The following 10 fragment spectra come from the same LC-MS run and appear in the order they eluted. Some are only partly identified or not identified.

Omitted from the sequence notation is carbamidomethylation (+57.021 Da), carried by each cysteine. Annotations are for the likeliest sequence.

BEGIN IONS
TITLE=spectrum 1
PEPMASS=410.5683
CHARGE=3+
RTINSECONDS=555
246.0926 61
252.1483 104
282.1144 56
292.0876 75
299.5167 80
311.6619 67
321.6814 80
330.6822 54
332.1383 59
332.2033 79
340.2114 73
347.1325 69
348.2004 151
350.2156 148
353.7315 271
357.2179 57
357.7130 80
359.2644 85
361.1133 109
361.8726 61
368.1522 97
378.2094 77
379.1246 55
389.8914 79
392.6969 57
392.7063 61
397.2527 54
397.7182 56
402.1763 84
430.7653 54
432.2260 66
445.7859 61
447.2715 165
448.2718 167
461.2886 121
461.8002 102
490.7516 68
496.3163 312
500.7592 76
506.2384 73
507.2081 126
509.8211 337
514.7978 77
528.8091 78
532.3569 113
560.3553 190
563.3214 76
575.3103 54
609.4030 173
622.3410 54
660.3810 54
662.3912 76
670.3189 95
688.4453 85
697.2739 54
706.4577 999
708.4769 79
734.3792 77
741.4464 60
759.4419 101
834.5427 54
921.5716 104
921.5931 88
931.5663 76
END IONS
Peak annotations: 359.2644 y3 +VIK, 496.3163 y4 +H, 609.4030 y5 +L, 706.4577 y6 +P, 353.7315 y6(2+), 834.5427 y7 +K, 921.5931 y8 +S, 461.2886 y8(2+), 509.8211 y9(2+) +P, 734.3792 b7, 292.0876 b3-NH3, 379.1246 b4-NH3, 506.2384 b5-H2O, 507.2081 b5-NH3, 348.2004 int PLH, 350.2156 int LHV, 447.2715 int PLHV, 560.3553 int PLHVI, 660.3810 int PSKPLH
Sequence: N[Ammonia-loss]NPSKPLHVIK
How sure: 35%
Not ruled out: NN[Ammonia-loss]PSKPLHVIK, 35%; something else, 30%

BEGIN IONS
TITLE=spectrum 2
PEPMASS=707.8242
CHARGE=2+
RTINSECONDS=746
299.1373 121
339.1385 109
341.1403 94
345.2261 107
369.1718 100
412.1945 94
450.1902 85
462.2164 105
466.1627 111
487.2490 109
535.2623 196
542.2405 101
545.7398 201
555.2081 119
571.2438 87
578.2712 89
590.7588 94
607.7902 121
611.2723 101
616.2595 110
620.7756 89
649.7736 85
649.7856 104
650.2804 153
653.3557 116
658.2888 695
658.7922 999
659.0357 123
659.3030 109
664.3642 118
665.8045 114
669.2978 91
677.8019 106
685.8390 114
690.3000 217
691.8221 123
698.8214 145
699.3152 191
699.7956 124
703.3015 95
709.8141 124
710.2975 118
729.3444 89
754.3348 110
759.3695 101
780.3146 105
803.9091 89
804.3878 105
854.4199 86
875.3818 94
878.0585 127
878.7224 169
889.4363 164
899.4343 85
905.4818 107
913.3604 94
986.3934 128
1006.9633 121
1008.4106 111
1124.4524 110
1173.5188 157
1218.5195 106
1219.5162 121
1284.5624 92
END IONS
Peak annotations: 535.2623 y4, 1218.5195 y10, 658.2888 y11(2+) +P, 649.7736 y11-NH3(2+), 698.8214 precursor-H2O(2+), 699.3152 precursor-NH3(2+), 658.7922 y11(2+) M+1, 1219.5162 y10 M+1
Sequence: VPENTMHAMQQ[Deamidated]K
How sure: 15%
Not ruled out: VPEN[Deamidated]TMHAMQQK, 10%; VPENTMHAMQ[Deamidated]QK, 10%; something else, 65%

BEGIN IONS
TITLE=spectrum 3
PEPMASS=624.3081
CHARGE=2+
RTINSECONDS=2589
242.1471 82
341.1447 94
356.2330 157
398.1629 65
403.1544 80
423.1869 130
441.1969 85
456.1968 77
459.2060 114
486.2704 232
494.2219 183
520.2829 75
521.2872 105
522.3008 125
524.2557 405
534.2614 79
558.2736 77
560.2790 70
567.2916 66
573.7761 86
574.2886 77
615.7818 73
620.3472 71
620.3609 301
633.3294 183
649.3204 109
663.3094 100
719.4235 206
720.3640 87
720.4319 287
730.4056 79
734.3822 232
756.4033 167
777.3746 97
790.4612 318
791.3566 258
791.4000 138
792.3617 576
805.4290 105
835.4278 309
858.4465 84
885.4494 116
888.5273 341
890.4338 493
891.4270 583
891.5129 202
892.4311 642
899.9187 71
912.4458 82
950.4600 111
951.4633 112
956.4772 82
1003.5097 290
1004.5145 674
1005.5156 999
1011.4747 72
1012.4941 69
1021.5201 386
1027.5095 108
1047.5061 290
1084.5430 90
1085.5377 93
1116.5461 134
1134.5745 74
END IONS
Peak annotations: 522.3008 y5, 756.4033 y7 +PH, 885.4494 y8 +E, 956.4772 y9 +A, 1027.5095 y10 +A, 1084.5430 y11 +G, 1011.4747 b10, 615.7818 precursor-NH3(2+), 1085.5377 y11 M+1
Sequence: YGAAEPHTIAAF
How sure: 85%
Not ruled out: something else, 15%
Monoisotopic mass: 1246.5982 Da; Precursor mass error: +2.7 ppm; Species: Homo sapiens

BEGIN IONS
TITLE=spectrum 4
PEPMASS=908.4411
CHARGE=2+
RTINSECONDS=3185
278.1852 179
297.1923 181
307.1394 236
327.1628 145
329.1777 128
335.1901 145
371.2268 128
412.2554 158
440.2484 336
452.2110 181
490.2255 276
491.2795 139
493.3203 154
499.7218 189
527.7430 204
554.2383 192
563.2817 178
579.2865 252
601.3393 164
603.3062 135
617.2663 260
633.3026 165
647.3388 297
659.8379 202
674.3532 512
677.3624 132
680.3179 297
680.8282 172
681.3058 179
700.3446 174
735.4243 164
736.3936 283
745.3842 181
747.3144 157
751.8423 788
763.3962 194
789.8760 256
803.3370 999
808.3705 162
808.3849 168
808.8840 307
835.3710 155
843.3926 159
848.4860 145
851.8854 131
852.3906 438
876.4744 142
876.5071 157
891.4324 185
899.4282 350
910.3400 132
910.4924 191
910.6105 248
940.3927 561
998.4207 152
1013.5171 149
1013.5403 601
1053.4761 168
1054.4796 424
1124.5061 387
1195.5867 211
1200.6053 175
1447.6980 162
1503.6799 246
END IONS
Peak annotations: 307.1394 y2 +CK, 617.2663 y4 +FY, 803.3370 y6 +GE, 940.3927 y7 +H, 1053.4761 y8 +L, 1124.5061 y9 +A, 751.8423 y13(2+), 808.3849 y14(2+) +L, 851.8854 y15(2+) +S, 371.2268 b4, 763.3962 b8, 876.4744 b9 +L, 1013.5403 b10 +H, 835.3710 b15(2+), 554.2383 y9-NH3(2+), 843.3926 y15-NH3(2+), 440.2484 b5-H2O, 603.3062 b6-H2O, 674.3532 b7-H2O, 745.3842 b8-H2O, 848.4860 a9, 899.4282 precursor-H2O(2+), 808.8840 y14(2+) M+1
Sequence: LSLGSYAALHGEFYCK
How sure: 99%
Monoisotopic mass: 1814.8662 Da; Precursor mass error: +0.8 ppm; Species: Homo sapiens

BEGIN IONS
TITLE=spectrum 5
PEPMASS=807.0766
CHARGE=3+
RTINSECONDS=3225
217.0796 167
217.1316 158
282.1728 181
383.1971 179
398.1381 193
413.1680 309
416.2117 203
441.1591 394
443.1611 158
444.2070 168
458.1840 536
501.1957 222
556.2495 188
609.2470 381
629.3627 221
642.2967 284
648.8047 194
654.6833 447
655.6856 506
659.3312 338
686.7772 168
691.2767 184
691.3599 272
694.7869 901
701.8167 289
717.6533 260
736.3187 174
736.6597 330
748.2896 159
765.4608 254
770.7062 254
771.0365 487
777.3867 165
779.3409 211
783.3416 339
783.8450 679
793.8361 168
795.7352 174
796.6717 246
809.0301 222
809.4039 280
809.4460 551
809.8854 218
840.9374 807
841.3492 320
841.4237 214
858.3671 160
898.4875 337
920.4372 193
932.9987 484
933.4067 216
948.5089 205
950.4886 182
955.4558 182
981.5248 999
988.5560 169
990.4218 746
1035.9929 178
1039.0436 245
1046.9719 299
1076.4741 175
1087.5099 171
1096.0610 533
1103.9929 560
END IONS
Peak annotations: 988.5560 y9, 691.3599 y12(2+) +YTE, 840.9374 y15(2+) +ADI, 932.9987 y17(2+) +AL, 981.5248 y18(2+) +P, 1096.0610 y20(2+) +DN, 458.1840 b4, 441.1591 b4-NH3, 609.2470 b6-NH3
Sequence: N[Deamidated]IDNPALADIYTEHAHQVVVAK
How sure: 65%
Not ruled out: NIDN[Deamidated]PALADIYTEHAHQVVVAK, 10%; something else, 25%

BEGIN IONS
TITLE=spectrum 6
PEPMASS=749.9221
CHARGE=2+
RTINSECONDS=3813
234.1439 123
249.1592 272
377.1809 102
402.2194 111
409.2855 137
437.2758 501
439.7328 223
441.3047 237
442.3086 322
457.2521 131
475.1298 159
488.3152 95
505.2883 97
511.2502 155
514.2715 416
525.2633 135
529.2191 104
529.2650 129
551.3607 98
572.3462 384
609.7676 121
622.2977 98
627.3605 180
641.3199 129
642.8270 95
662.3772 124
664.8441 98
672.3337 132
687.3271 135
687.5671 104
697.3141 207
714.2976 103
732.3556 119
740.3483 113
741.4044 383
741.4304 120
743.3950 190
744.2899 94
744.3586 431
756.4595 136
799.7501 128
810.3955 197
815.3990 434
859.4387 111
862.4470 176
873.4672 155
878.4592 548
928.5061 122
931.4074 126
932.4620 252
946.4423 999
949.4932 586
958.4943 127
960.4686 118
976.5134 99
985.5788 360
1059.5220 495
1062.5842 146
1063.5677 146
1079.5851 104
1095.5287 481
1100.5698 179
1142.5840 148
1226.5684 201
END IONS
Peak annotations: 514.2715 y4, 627.3605 y5 +L, 741.4044 y6 +N, 878.4592 y7 +H, 439.7328 y7(2+), 949.4932 y8 +A, 1062.5842 y9 +L, 437.2758 b4, 985.5788 b9, 932.4620 y8-NH3
Sequence: [Glu->pyro-Glu]-EVLLLAHNLPQNR
How sure: 50%
Not ruled out: something else, 50%

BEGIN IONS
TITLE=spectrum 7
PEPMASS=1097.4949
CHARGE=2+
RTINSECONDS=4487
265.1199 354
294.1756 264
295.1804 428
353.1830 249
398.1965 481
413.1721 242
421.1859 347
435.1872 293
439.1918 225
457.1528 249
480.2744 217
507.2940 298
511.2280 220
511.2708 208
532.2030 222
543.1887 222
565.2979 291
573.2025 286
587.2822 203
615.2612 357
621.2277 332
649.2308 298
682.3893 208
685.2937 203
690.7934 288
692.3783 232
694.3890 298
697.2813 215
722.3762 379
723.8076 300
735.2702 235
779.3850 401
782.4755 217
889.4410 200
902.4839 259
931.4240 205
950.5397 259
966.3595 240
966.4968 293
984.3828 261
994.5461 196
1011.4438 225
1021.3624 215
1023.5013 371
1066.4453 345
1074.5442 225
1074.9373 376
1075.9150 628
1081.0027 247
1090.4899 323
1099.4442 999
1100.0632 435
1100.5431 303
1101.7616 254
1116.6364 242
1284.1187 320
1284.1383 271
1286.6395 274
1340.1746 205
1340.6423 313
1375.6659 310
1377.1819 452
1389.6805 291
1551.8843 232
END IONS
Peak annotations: 294.1756 y2 +FK, 587.2822 y5 +GVD[Cation:Na], 413.1721 y3-H2O, 532.2030 b5-H2O
Sequence: FADDTYTESYISTIGVDFK with a sodium ion in place of a proton (+21.982 Da); the site is not settled
How sure: 40%
Not ruled out: something else, 60%

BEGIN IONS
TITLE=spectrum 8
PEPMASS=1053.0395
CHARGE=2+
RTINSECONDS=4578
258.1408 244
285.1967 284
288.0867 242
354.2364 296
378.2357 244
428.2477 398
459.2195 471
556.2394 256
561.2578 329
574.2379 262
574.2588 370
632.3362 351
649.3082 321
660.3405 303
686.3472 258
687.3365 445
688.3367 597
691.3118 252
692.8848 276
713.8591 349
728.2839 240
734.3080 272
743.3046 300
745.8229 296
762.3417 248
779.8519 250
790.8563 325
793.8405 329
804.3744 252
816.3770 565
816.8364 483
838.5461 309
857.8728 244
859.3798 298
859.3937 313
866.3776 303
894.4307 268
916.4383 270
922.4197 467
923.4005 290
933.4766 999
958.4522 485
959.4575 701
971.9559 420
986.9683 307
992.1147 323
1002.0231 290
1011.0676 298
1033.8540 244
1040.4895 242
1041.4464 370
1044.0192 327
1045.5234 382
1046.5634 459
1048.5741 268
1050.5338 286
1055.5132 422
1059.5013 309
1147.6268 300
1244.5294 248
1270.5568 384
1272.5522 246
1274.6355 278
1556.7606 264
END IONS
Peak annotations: none
Sequence: not identified

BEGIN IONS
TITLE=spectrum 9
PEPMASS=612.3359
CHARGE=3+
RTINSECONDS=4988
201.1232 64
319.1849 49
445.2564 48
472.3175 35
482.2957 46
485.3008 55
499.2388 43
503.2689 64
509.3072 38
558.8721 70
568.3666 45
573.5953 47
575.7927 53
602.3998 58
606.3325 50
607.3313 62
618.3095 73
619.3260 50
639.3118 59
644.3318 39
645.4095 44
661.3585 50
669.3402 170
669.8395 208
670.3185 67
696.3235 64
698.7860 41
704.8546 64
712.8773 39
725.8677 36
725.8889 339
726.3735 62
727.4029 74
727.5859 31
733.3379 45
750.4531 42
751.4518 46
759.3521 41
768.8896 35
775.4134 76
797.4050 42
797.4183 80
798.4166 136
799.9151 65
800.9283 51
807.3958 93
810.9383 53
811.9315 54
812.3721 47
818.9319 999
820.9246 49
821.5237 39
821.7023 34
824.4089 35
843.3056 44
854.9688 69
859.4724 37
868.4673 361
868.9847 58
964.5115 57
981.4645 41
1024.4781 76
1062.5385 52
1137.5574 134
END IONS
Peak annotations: 201.1232 b2 +TV, 824.4089 b8, 661.3585 b12(2+), 725.8889 b13(2+) +E, 775.4134 b14(2+) +V, 810.9383 b15(2+) +A, 807.3958 b8-NH3, 606.3325 precursor-H2O(3+)
Sequence: TVISPDPNLRIDEVAVP
How sure: 65%
Not ruled out: something else, 35%

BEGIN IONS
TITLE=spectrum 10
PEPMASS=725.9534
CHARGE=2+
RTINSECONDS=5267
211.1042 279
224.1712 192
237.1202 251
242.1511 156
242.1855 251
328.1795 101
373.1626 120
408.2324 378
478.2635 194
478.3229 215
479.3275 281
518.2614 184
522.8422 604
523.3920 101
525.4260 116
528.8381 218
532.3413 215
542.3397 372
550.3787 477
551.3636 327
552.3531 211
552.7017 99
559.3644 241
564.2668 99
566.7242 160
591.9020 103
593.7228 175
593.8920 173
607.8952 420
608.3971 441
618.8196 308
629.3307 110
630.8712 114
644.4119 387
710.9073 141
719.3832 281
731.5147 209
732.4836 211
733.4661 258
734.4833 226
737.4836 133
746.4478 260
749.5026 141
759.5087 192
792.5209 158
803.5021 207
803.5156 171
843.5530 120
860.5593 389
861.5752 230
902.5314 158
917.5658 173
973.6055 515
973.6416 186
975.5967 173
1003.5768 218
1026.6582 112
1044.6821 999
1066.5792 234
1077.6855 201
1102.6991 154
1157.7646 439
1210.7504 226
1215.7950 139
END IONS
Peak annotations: 237.1202 y2 +AF, 478.2635 y5 +ALG, 902.5314 y9, 242.1855 b2 +KL, 759.5087 b7, 860.5593 b8 +T, 973.6416 b9 +L, 1044.6821 b10 +A, 522.8422 b10(2+), 1157.7646 b11 +L, 607.8952 b12(2+) +G, 532.3413 b5-NH3, 478.3229 b9-H2O(2+), 1026.6582 b10-H2O, 731.5147 a7, 242.1511 int ALG, 608.3971 b12(2+) M+1
Sequence: KLPPLPLTLALGAF
How sure: 99%
Monoisotopic mass: 1449.8959 Da; Precursor mass error: -2.5 ppm; Species: Homo sapiens

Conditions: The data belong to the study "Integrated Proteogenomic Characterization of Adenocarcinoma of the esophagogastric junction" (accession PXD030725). Sampled organism(s): Homo sapiens. Proteomic and phosphoproteomic profiling of esophagogastric junction adenocarcinoma tumors and paired normal adjacent tissues from patients. The design supports tumor versus normal adjacent tissue comparisons and comparison of proteomic subtypes among tumors. Experimental condition: material: esophagogastric junction tissue. Peptides were produced with trypsin as the protease. Instrument = autoflex.